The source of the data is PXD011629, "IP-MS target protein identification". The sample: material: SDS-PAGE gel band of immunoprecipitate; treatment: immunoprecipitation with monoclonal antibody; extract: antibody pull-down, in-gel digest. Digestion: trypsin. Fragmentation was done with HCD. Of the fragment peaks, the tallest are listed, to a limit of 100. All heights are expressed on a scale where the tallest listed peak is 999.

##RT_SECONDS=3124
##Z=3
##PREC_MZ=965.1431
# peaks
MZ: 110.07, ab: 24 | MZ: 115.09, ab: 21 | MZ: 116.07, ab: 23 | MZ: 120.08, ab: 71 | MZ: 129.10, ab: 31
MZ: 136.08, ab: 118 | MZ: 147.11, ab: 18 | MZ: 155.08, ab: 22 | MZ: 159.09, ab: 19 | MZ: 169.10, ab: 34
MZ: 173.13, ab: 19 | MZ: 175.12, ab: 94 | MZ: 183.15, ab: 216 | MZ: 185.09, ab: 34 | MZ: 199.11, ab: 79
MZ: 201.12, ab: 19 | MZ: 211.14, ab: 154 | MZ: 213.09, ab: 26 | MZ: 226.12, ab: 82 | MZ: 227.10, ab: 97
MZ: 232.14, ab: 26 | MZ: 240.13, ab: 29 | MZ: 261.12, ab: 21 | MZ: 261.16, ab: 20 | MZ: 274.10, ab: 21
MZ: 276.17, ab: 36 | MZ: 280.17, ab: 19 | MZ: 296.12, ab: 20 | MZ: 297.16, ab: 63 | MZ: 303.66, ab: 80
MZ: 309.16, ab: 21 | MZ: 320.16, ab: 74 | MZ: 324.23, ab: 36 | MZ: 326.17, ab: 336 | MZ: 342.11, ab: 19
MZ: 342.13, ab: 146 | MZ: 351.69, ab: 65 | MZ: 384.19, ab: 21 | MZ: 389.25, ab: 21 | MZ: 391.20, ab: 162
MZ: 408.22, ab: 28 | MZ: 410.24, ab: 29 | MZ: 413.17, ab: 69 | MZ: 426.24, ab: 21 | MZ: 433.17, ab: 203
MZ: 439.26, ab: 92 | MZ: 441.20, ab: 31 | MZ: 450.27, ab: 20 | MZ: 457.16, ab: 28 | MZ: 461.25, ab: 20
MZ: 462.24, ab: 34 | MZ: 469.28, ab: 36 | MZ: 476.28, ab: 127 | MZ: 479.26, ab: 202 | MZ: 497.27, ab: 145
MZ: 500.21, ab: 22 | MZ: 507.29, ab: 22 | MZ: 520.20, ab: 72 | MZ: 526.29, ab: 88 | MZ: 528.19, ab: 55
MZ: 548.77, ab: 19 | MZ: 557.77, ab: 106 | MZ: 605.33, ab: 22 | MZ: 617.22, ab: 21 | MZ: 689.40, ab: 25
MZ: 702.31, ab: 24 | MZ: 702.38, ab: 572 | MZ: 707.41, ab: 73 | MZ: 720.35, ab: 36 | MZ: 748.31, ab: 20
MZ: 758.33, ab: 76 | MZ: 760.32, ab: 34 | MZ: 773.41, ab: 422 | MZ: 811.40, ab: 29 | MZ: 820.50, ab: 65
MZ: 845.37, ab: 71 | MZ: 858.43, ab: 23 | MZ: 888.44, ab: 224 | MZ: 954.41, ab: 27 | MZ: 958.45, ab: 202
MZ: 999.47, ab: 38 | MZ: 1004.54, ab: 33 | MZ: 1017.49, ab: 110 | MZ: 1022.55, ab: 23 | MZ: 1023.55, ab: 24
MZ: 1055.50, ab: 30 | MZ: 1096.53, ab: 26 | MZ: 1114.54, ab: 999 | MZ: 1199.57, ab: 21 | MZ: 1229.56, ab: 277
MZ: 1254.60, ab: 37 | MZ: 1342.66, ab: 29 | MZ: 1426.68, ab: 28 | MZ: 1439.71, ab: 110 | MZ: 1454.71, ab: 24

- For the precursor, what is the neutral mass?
  2892.407 Da, found by subtracting 1.00728 from the m/z and multiplying the difference by 3.

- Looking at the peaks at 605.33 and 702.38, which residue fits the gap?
  The distance between the peaks is 97.05, which fits the residue mass of proline (P), 97.05.

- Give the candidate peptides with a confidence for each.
  #1 SLGPAAPIIDSPYGDPIDPEDAPESITR (prob. 99%)

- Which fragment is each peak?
    136.08 imm. Y
  155.08 int GP
  169.10 int PA
  173.13 a2
  175.12 y1
  183.15 int PI-CO
  185.09 int SP
  199.11 int PE-CO
  201.12 b2
  211.14 int PI
  213.09 int DP
  226.12 int GPA
  227.10 int PE
  240.13 b3-H2O
  261.12 int PY
  276.17 y2
  297.16 int GPAA
  324.23 int PII
  326.17 int DPI
  342.13 int DPE
  351.69 y6 2+
  389.25 y3
  408.22 b5-H2O
  413.17 int PEDA
  426.24 b5
  433.17 int PYGD
  439.26 int PIID
  441.20 int DPID
  450.27 int PAAPI
  457.16 int DPED
  469.28 a6
  476.28 y4
  479.26 b6-H2O
  497.27 b6
  526.29 int PIIDS
  548.77 y10-H2O 2+
  557.77 y10 2+
  605.33 y5
  689.40 b8-H2O
  702.38 y6
  707.41 b8
  720.35 y13 2+
  773.41 y7
  820.50 b9
  888.44 y8
  999.47 y9-H2O
  1004.54 b11-H2O
  1017.49 y9
  1022.55 b11
  1023.55 b11 isotope
  1096.53 y10-H2O
  1114.54 y10
  1229.56 y11
  1342.66 y12
  1439.71 y13
  1454.71 b15

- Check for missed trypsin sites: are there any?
  None were missed.

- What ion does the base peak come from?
  Identity of m/z 1114.54: y10 - the last 10 residues (PEDAPESITR), charge 1+.

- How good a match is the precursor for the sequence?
  The expected m/z is 965.1416, making the error +1.6 ppm.